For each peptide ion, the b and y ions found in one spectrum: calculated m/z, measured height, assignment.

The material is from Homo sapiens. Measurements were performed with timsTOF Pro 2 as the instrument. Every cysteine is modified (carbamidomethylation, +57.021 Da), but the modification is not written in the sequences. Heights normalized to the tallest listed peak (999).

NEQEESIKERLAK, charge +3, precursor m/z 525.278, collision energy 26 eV
472.798	999	y8++
487.335	300	y4+
537.319	611	y9++
601.841	424	y10++
616.378	439	y5+
665.870	706	y11++
730.391	271	y12++
857.557	33	y7+
1087.490	238	b9+

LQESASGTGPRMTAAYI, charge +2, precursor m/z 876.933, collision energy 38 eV
242.150	967	b2+
295.165	798	y2+
366.202	685	y3+
371.193	677	b3+
437.239	709	y4+
458.225	798	b4+
529.262	838	b5+
538.287	193	y5+
616.294	580	b6+
673.315	999	b7+
774.363	145	b8+
831.384	774	b9+
922.482	556	y8+
979.503	838	y9+
1080.551	97	y10+
1137.572	419	y11+
1215.579	185	b12+
1224.604	580	y12+
1295.641	459	y13+
1316.626	588	b13+
1382.673	81	y14+
1387.663	354	b14+
1458.701	693	b15+
1511.716	322	y15+

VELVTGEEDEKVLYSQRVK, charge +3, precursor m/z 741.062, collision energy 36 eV
229.118	385	b2+
342.202	310	b3+
390.722	279	y6++
402.282	231	y3+
441.271	216	b4+
542.318	164	b5+
599.340	249	b6+
615.298	262	b11++
617.373	362	y5+
625.367	413	y10++
682.880	249	y11++
728.383	151	b7+
747.402	340	y12++
780.436	282	y6+
811.923	395	y13++
840.434	891	y14++
890.957	999	y15++
893.520	171	y7+
940.492	463	y16++
972.452	239	b9+
988.502	282	b17++
992.589	226	y8+
997.034	750	y17++
1061.555	221	y18++
1120.684	201	y9+
1229.590	131	b11+
1249.726	164	y10+
1328.658	98	b12+
1364.753	25	y11+
1493.796	75	y12+

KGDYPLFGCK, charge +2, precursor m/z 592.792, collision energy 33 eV
301.151	331	b3+
364.165	559	y3+
464.214	559	b4+
511.233	540	y4+
624.317	194	y5+
674.351	336	b6+
721.370	999	y6+
821.419	346	b7+
878.441	421	b8+
884.433	379	y7+
999.460	289	y8+
1038.471	218	b9+
1056.482	464	y9+

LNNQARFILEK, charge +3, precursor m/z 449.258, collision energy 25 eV
276.155	352	y2+
342.177	267	b3+
389.239	257	y3+
403.250	338	y6++
422.725	482	b7++
438.769	320	y7++
470.236	232	b4+
479.267	661	b8++
541.273	313	b5+
559.819	999	y9++
600.330	148	b10++
616.841	830	y10++
649.392	239	y5+
805.493	144	y6+
844.442	267	b7+
876.530	471	y7+
957.526	331	b8+
1004.589	70	y8+

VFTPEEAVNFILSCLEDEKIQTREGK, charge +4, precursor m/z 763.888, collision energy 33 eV
247.144	263	b2+
348.192	388	b3+
416.238	87	y7++
480.285	100	y8++
544.807	64	y9++
574.287	26	b5+
590.326	45	y5+
602.320	130	y10++
666.841	52	y11++
703.330	56	b6+
718.384	60	y6+
723.383	66	y12++
774.367	155	b7+
803.399	225	y13++
831.468	57	y7+
846.915	241	y14++
873.435	94	b8+
903.457	999	y15++
959.563	57	y8+
959.999	229	y16++
987.478	149	b9+
1033.533	87	y17++
1088.606	48	y9+
1090.554	124	y18++
1134.547	80	b10+
1140.089	65	y19++
1168.080	9	b20++
1175.607	103	y20++
1203.633	38	y10+
1232.109	79	b21++
1240.129	61	y21++
1247.631	39	b11+
1304.650	69	y22++
1332.675	39	y11+
1353.176	59	y23++
1360.684	60	b23++
1360.715	67	b12+
1445.759	39	y12+
1447.747	47	b13+

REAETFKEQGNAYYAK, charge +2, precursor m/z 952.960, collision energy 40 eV
286.151	969	b2+
544.277	999	y4+
587.278	706	b5+
615.314	424	y5+
734.347	726	b6+

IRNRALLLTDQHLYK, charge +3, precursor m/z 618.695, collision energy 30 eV
310.176	503	y2+
423.260	366	y3+
560.319	303	y4+
583.854	999	b10++
647.883	629	b11++
688.378	281	y5+
716.413	340	b12++
772.955	392	b13++
792.946	322	y13++
803.405	163	y6+
854.486	407	b14++
904.452	196	y7+
1017.536	240	y8+
1294.759	200	b11+

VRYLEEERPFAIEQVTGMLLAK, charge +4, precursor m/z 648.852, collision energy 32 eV
367.217	243	y7++
444.318	171	y4+
460.230	284	b7++
538.280	351	b8++
575.359	45	y5+
632.380	314	y6+
660.341	236	b10++
661.367	154	b5+
695.859	999	b11++
733.428	374	y7+
752.401	374	b12++
790.409	21	b6+
816.923	308	b13++
832.496	350	y8+
837.474	222	y15++
880.952	748	b14++
930.486	232	b15++
960.555	214	y9+
981.010	206	b16++
1075.553	234	b8+
1089.597	152	y10+
1131.583	19	b19++

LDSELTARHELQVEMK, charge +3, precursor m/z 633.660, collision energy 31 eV
229.118	309	b2+
278.153	464	y2+
316.150	226	b3+
407.196	277	y3+
443.735	558	b8++
445.193	309	b4+
506.264	348	y4+
512.265	403	b9++
558.277	422	b5+
576.786	393	b10++
585.308	348	y9++
620.827	268	y10++
633.328	419	b11++
634.323	925	y5+
671.351	999	y11++
697.357	364	b12++
727.893	277	y12++
746.891	203	b13++
747.407	396	y6+
792.414	338	y13++
811.413	503	b14++
835.930	464	y14++
886.463	287	b8+
893.444	387	y15++
1023.522	129	b9+
1393.707	216	b12+